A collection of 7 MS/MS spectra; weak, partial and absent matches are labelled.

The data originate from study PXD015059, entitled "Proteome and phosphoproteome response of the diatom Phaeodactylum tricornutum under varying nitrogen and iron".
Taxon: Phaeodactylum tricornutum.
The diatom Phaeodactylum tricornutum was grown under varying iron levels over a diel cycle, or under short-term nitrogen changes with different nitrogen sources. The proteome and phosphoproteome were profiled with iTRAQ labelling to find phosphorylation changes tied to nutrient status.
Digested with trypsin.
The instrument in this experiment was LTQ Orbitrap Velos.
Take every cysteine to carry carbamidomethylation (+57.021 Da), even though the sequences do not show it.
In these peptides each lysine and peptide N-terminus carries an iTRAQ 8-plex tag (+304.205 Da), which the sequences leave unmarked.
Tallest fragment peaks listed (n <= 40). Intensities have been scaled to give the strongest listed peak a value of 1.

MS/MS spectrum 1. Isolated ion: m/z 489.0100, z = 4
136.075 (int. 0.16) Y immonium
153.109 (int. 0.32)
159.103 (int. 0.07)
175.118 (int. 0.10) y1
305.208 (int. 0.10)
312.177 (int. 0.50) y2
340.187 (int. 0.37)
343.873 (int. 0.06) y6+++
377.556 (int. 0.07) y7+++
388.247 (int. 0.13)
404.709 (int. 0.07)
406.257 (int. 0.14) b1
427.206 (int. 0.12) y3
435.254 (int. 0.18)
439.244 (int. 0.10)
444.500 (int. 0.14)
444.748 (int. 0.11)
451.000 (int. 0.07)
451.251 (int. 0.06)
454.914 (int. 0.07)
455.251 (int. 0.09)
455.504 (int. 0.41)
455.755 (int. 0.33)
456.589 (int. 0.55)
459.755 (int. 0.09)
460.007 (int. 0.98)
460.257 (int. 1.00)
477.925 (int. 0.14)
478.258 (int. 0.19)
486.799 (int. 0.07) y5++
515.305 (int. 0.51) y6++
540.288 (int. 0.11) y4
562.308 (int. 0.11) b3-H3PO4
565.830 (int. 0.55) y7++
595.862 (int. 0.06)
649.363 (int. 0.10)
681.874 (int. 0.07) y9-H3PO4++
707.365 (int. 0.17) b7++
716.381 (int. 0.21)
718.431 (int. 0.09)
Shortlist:
#1 TSS(ph)YTGKIDHR [40%]
#2 TS(ph)SYTGKIDHR [30%]
#3 TSSY(ph)TGKIDHR [15%]
These differ only in where the modification sits.

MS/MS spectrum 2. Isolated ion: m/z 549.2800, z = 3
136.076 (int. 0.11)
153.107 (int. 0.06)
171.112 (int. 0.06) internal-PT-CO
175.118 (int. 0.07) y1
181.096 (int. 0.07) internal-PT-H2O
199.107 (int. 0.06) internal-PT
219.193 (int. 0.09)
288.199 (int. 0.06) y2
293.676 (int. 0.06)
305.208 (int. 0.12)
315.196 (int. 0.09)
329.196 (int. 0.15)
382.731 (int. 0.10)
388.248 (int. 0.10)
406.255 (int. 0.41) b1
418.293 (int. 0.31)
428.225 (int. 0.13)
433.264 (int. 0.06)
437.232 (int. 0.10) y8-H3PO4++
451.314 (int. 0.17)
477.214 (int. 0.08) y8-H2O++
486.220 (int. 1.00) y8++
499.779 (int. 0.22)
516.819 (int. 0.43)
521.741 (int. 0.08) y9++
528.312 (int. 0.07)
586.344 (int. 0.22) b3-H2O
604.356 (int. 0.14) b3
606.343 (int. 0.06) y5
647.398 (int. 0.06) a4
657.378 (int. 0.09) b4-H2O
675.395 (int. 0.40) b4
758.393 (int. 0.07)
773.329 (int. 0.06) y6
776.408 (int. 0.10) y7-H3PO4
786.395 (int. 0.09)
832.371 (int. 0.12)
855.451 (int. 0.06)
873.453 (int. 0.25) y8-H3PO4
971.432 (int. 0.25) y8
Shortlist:
#1 TPTAPTS(ph)GNFLR [95%]

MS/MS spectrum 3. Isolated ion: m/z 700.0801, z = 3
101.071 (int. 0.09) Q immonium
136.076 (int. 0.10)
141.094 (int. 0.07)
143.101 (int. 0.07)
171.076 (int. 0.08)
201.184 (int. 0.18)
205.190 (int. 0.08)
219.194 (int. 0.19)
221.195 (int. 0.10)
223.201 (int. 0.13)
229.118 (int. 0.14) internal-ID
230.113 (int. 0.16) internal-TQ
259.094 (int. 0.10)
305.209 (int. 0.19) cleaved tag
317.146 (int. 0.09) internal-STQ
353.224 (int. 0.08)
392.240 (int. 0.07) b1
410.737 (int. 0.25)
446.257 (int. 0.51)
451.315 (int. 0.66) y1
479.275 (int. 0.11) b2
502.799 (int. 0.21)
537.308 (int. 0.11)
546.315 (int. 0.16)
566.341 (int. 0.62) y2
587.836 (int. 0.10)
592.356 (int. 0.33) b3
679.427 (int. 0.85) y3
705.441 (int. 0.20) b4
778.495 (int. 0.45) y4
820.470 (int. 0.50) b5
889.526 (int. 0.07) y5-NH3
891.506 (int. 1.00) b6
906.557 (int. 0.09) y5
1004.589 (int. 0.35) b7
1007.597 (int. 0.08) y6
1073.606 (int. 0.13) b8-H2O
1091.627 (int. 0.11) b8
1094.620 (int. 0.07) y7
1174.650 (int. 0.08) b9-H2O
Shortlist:
#1 SSIIDALSTQVIDK [99%]

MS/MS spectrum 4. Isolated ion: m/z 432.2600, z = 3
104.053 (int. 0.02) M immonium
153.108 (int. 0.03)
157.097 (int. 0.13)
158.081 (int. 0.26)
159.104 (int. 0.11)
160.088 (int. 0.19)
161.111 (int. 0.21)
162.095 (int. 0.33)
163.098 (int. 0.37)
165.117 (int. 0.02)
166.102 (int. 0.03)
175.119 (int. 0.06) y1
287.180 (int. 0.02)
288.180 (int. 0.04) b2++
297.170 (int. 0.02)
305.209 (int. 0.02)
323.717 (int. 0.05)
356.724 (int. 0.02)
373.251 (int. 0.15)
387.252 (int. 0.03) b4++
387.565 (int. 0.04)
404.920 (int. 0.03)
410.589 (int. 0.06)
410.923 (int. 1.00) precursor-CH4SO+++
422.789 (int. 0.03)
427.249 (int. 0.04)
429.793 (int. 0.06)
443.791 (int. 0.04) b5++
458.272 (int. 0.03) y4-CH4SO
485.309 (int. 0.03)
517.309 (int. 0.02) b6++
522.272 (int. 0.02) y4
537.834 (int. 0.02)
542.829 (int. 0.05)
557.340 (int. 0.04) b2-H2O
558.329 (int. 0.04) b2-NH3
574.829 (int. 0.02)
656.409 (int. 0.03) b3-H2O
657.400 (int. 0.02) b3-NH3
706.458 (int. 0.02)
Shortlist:
#1 NRVVLM(ox)SR [90%]

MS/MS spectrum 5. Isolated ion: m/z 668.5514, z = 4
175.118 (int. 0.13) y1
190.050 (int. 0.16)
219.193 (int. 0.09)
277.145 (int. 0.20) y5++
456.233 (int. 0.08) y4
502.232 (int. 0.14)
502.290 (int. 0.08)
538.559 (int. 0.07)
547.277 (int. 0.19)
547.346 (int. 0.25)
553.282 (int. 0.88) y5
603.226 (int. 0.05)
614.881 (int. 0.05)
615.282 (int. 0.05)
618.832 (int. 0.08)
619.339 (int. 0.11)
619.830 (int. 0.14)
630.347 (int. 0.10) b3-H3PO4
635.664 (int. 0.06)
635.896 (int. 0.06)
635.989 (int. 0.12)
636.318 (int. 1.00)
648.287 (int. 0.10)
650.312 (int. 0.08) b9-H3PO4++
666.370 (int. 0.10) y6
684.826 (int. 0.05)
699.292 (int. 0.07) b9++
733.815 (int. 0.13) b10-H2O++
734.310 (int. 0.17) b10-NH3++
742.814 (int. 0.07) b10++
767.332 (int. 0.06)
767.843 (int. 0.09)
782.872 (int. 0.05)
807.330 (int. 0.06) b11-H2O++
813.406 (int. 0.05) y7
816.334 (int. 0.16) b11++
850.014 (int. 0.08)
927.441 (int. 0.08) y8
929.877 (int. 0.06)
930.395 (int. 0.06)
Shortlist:
#1 QQS(ph)PRGDEDSM(ox)LNM(ox)LPGSHR [95%]

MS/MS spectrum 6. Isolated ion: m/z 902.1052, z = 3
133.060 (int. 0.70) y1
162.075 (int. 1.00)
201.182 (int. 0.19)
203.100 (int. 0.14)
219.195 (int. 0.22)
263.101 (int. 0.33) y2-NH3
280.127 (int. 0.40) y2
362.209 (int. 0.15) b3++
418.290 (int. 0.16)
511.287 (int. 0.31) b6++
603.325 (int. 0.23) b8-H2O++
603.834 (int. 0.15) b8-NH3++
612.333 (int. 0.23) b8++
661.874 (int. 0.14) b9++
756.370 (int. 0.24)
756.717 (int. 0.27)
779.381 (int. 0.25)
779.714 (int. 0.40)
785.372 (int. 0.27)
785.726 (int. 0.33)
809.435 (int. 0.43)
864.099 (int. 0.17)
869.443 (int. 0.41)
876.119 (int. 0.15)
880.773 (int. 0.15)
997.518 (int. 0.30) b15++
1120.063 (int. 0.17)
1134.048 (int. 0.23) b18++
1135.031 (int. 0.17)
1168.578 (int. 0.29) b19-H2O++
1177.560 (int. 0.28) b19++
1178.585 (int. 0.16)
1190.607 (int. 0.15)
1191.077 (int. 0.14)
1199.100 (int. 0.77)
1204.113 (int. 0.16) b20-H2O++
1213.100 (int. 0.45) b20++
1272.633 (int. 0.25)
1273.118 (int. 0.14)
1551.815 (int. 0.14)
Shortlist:
#1 FRDAVQTTVIDDRGDGSESAFN [90%]

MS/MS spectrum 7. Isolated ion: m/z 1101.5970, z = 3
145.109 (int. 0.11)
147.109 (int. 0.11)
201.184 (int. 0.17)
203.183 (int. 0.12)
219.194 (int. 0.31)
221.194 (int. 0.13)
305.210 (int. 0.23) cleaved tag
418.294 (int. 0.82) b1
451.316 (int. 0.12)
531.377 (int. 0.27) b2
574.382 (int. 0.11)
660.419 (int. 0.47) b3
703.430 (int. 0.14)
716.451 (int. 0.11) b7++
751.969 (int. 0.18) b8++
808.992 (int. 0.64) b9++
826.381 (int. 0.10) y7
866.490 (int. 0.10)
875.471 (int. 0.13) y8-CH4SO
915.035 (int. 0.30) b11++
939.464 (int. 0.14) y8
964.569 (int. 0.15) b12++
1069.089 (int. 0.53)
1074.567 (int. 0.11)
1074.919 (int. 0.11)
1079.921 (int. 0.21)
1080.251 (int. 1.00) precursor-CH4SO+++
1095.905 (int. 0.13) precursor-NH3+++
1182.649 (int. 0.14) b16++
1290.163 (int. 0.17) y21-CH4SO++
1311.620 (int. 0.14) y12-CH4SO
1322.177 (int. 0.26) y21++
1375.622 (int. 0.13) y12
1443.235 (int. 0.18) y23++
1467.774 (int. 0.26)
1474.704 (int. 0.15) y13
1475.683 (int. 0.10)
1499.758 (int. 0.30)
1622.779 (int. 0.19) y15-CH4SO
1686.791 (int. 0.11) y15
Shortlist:
#1 LLEPIKEANPDVSYADIFQM(ox)ASAR [90%]